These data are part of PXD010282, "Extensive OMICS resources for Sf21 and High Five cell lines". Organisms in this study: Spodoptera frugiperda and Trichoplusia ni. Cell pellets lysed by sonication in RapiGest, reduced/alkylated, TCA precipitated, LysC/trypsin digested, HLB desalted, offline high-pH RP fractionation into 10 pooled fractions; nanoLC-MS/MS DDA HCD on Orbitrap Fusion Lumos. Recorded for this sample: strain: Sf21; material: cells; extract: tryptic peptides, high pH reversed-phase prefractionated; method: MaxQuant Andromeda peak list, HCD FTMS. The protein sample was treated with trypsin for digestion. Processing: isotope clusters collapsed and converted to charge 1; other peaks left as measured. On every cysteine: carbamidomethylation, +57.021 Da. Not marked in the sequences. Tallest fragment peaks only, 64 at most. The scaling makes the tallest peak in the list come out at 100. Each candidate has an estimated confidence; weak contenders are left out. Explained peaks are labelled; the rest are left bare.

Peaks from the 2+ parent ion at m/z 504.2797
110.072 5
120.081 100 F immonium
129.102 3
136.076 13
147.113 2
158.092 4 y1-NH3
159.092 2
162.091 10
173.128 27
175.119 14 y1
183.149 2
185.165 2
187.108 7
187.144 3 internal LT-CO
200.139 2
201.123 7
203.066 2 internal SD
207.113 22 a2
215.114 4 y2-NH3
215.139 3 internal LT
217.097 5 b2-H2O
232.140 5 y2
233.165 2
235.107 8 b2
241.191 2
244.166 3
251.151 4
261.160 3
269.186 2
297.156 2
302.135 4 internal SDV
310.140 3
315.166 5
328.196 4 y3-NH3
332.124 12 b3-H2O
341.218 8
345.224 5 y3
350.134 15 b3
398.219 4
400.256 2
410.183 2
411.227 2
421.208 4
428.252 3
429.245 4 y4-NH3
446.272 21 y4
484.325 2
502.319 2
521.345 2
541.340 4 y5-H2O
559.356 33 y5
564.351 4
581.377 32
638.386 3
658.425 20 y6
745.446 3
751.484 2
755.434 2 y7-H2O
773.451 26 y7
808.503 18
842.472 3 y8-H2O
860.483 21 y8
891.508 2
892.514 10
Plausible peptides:
#1 FSDVLTLGR (very high, 99%)
Error: +0.1 ppm | Order taken from the database: none